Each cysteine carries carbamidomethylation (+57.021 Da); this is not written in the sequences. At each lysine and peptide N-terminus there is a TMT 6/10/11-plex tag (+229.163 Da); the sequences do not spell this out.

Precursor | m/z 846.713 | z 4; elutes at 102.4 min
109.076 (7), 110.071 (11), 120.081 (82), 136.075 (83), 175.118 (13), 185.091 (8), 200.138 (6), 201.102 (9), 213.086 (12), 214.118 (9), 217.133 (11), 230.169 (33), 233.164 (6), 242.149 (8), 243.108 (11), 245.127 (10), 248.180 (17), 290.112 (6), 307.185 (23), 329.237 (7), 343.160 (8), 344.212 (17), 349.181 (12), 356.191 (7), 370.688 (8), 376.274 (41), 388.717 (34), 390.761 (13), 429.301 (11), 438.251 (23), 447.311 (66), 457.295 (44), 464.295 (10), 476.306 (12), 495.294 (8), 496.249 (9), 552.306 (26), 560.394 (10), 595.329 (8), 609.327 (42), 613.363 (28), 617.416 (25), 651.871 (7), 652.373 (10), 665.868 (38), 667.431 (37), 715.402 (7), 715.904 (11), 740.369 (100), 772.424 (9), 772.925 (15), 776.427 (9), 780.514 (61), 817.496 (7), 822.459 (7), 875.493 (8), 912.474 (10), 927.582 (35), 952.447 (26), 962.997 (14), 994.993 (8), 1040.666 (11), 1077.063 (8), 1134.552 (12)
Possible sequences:
1) NIPLLFLQNITGFM(ox)VGRDYEAEGIAK [0.90]
Matched intensity: 48%
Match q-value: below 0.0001
Protein: Methylcrotonoyl-CoA carboxylase beta chain, mitochondrial (Mccc2, Q3ULD5)
Position in protein: 395-420
Neutral mass: 3382.823 Da
Order not fixed by the main ion series: P3-L4, Q8-I10, T11-E20, A21-E22
Assignments: 376.274 (y1); 447.311 (y2); 560.394 (y3); 617.416 (y4); 817.496 (y6); 994.993 (y16++); 344.212 (b1); 457.295 (b2); 667.431 (b4); 780.514 (b5); 927.582 (b6); 1040.666 (b7); 962.997 (y16-CH4SO++); 429.301 (a2); 242.149 (int(LQ)); 243.108 (int(QN)); 356.191 (int(LQN)); 120.081 (imm(F)); 136.075 (imm(Y)); 230.169 (cleaved tag)

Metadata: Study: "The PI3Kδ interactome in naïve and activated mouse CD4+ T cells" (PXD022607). The sample is from Mus musculus. The sample was digested using trypsin. Spectra were recorded on Q Exactive Plus using HCD fragmentation.